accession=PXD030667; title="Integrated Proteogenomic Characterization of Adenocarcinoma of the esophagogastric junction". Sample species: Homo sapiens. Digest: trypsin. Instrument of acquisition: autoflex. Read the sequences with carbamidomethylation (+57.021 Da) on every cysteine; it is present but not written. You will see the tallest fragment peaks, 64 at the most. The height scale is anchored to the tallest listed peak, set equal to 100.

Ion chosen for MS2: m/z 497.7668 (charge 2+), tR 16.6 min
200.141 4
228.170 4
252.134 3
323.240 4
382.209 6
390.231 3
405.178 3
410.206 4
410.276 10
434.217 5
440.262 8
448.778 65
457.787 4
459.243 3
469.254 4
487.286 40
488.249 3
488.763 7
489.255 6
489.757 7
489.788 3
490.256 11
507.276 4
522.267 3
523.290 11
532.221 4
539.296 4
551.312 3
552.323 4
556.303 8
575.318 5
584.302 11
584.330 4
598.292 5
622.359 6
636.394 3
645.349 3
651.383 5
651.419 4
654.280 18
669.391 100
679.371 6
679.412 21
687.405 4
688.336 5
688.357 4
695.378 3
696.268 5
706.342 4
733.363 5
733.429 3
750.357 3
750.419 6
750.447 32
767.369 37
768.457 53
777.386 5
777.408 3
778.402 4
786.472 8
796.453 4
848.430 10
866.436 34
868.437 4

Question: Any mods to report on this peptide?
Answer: Yes, the peptide has phosphorylation on S4.

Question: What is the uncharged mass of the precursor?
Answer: Mass (neutral) 993.519 Da, computed as (m/z − 1.00728) × 2.

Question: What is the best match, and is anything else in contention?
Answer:
1. KVLS[Phospho]PTAAK: 99%

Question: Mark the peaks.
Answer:
mz,ion
390.23,y4
487.29,y5 +P
654.28,y6 +S[Phospho]
767.37,y7 +L
866.44,y8 +V
228.17,b2 +KV
706.34,b6
777.39,b7 +A
848.43,b8 +A
200.14,y2-H2O
556.30,y6-H3PO4
669.39,y7-H3PO4
768.46,y8-H3PO4
323.24,b3-H2O
410.28,b4-H3PO4
688.34,b6-H2O
679.41,b7-H3PO4
750.45,b8-H3PO4
448.78,p-H3PO4++
488.76,p-H2O++
489.26,p-NH3++
489.76,p-NH3++ isotope

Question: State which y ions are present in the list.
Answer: y4, y5, y6, y7 and y8.